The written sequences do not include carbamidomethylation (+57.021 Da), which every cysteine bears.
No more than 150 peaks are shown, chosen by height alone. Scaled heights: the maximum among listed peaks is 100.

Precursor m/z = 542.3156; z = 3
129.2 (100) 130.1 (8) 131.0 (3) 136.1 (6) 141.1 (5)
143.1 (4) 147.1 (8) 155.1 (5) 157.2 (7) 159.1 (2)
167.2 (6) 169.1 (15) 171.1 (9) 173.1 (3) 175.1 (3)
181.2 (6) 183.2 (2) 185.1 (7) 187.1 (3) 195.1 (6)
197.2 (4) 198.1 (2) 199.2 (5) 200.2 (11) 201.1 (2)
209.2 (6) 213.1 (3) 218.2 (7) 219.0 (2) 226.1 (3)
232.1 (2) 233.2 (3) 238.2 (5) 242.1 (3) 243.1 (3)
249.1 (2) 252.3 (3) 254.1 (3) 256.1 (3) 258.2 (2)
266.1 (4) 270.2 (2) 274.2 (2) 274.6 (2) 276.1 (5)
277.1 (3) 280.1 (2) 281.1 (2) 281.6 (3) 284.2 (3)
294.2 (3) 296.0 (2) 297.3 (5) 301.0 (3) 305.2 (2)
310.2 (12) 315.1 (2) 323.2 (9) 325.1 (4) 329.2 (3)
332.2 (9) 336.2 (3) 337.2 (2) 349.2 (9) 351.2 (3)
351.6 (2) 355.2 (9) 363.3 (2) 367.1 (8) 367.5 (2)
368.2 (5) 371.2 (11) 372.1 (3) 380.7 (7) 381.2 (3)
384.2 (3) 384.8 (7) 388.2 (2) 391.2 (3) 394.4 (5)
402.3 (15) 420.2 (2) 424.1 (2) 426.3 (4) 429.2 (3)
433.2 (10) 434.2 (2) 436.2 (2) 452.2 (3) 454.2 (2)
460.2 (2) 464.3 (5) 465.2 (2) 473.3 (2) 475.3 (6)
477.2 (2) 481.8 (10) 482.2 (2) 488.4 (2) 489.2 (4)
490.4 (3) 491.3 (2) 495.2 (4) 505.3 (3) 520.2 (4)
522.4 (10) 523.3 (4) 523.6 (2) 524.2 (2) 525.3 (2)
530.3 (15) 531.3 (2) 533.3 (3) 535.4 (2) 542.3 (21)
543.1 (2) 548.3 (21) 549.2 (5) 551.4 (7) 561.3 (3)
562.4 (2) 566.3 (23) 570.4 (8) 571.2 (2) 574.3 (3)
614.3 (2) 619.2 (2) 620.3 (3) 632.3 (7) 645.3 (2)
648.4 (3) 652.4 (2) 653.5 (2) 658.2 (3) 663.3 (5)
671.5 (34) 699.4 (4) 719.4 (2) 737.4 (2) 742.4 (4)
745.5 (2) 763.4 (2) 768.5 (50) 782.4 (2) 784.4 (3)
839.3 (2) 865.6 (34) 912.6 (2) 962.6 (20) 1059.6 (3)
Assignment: AKPAPTPPPPPVSAVAK [0.99]
Chemical formula: C76H125N19O20
Calculated monoisotopic mass: 1623.9348 Da
Mass error: -6.1 ppm
Explained intensity: 45%
Backbone bonds with an ion: 12 of 16
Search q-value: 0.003
Protein's organism: Prymnesium parvum
Precursor neutral mass: 1623.925 Da
Termini: one end was not made by the enzyme
Residues the ladder does not order: A1-K2, A4-T6, A14-V15
Labelled peaks: y1-H2O = 129.2; y1 = 147.1; b2 = 200.2; y2 = 218.2; b3 = 297.3; b7-H2O(2+) = 323.2; b7(2+) = 332.2; y4-NH3 = 371.2; y4-NH3 isotope = 372.1; y4 = 388.2; y9(2+) = 433.2; y5 = 475.3; y10(2+) = 481.8; y11(2+) = 530.3; b6-H2O = 548.3; b6-H2O isotope = 549.2; b6 = 566.3; y6 = 574.3; y7 = 671.5; y8 = 768.5; y9 = 865.6; y10 = 962.6; y11 = 1059.6

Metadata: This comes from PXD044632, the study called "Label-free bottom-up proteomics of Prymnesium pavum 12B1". Organism(s): Prymnesium parvum. Experimental condition: strain: 12B1; material: lyophilized cell pellet; extract: tryptic peptides (urea/SDS lysate). Proteins were digested with trypsin. Precursors were fragmented using HCD; instrument: Orbitrap Fusion. Low-resolution MS/MS; allow 0.5 m/z on fragment masses.